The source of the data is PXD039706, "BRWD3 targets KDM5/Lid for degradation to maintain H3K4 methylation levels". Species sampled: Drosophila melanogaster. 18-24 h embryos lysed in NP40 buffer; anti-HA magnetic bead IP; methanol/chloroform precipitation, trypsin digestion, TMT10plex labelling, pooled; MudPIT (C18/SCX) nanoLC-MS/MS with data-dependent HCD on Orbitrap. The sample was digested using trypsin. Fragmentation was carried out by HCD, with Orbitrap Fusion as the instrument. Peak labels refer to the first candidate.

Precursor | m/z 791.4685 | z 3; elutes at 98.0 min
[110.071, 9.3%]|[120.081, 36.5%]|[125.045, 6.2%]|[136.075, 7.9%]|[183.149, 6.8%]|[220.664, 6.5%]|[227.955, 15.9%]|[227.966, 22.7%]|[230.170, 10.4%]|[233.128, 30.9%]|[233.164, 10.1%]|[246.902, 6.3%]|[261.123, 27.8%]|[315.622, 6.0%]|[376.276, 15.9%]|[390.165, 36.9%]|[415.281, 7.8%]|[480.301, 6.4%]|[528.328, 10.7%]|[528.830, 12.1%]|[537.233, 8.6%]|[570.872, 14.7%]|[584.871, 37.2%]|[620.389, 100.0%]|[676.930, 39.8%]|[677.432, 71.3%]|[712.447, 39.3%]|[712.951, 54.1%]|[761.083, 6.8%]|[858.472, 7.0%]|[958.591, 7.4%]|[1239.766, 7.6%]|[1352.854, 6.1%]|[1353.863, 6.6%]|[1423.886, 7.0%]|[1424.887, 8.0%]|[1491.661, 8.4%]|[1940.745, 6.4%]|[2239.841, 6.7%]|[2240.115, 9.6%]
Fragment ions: 120.081 immonium F; 136.075 immonium Y; 230.170 cleaved tag; 233.128 internal PY-CO; 261.123 internal PY; 390.165 internal PYE; 415.281 b3^2; 528.328 b5^2; 528.830 b5^2 13C; 537.233 internal PYEF; 584.871 b6^2; 620.389 b7^2; 676.930 b8^2; 712.447 b9^2; 712.951 b9^2 13C; 958.591 b4; 1239.766 b7; 1352.854 b8; 1353.863 b8 13C; 1423.886 b9; 1424.887 b9 13C
Call: [TMT6plex]-K[TMT6plex]LEEPIALAPIPYEFIA [probable, 90%]
Formula: C109[13C]8H184N20[15N]2O29; Precursor mass error: +1.2 ppm; Share of listed intensity explained: 67%; Cleavages seen: 7 of 16; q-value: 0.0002; Protein: Large ribosomal subunit protein eL21 (RpL21, Q9V9M7)